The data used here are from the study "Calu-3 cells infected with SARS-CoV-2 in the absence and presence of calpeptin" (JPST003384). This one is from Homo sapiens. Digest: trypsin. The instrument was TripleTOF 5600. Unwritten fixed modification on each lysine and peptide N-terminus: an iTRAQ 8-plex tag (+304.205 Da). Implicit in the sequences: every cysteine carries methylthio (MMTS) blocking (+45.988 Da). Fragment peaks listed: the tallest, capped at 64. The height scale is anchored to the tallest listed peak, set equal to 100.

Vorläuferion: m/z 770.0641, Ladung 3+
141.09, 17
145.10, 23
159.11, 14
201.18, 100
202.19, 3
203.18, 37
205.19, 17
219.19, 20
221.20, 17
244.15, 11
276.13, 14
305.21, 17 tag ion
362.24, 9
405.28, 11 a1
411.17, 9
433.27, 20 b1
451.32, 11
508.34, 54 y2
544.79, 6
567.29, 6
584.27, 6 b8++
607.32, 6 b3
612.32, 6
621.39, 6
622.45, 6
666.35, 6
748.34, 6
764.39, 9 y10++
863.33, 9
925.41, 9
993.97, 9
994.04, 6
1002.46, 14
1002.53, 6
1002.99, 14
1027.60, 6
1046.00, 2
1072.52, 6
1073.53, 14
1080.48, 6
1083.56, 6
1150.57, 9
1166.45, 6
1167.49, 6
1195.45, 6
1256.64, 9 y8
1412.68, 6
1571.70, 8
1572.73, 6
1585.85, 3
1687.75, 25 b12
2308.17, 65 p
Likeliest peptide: QSSSSRDDNMFQIGK (near certain)
Modified residues: only the fixed ones
Monoisotopic mass: 2307.1739 Da
Mass error: -1.5 ppm
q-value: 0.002
Source protein: Activated RNA polymerase II transcriptional coactivator p15 (SUB1, P53999)
Position in protein: 54-68
Taxon: Homo sapiens
Stretches of unproven order: R6-D7, N9-Q12, G14-K15